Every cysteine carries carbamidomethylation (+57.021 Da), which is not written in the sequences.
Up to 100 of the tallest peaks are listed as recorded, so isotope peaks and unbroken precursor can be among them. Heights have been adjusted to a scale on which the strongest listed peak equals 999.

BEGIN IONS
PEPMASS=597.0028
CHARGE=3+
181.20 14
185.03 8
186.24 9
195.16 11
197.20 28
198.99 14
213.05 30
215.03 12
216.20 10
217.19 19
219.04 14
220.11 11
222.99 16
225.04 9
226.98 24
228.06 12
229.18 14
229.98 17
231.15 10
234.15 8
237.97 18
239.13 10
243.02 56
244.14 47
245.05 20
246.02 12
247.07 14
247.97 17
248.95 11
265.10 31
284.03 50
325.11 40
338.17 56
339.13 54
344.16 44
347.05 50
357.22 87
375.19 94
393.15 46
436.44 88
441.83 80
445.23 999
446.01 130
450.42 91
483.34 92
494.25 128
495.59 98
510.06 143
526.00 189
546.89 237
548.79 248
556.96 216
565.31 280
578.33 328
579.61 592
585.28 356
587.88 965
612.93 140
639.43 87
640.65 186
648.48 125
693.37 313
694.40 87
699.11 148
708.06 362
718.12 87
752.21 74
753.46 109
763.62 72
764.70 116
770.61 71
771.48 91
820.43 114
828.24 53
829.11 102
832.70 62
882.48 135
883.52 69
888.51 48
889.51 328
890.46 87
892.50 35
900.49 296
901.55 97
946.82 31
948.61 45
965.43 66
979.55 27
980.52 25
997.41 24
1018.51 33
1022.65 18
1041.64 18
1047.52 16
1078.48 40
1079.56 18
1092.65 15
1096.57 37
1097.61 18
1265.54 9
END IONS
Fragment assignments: 393.15 -> y_3 | 197.20 -> y_3++ | 494.25 -> y_4 | 565.31 -> y_5 | 693.37 -> y_6 | 889.51 -> y_8 | 445.23 -> y_8++ | 1018.51 -> y_9 | 510.06 -> y_9++ | 708.06 -> y_13++ | 764.70 -> y_14++ | 771.48 -> b_7 | 900.49 -> b_8 | 997.41 -> b_9 | 1096.57 -> b_10 | 548.79 -> b_10++ | 612.93 -> b_11++ | 648.48 -> b_12++ | 820.43 -> b_15++ | 436.44 -> y_8-H2O++ | 357.22 -> b_3-H2O | 753.46 -> b_7-H2O | 882.48 -> b_8-H2O | 441.83 -> b_8-H2O++ | 979.55 -> b_9-H2O | 639.43 -> b_12-H2O++ | 375.19 -> b_3 or y_3-H2O | 699.11 -> b_13++ or y_13-H2O++ | 694.40 -> y_6 iso1 | 883.52 -> b_8-H2O iso1 | 890.46 -> y_8 iso1 | 901.55 -> b_8 iso1 | 1097.61 -> b_10 iso1
First choice: EK(+4.03)LPGELEPVQATQNK(+4.03)
Confidence: confident
Cleavages seen: 10 of 15
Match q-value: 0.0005
Precursor neutral mass: 1787.987 Da
Order taken from the database: E1-K2, P4-L7, Q14-N15

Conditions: The sample was taken from Homo sapiens. Affinity purification of GFP-tagged H/ACA RNP proteins (NAF1, NHP2, GAR1) from inducible HEK293 cells with SILAC labelling against control cells without the tagged protein. The aim is to map the interactome and the assembly intermediates of box H/ACA RNPs. The digesting enzyme was trypsin. Spectra from LTQ Orbitrap Elite. Expect fragment mass errors of up to 0.5 m/z.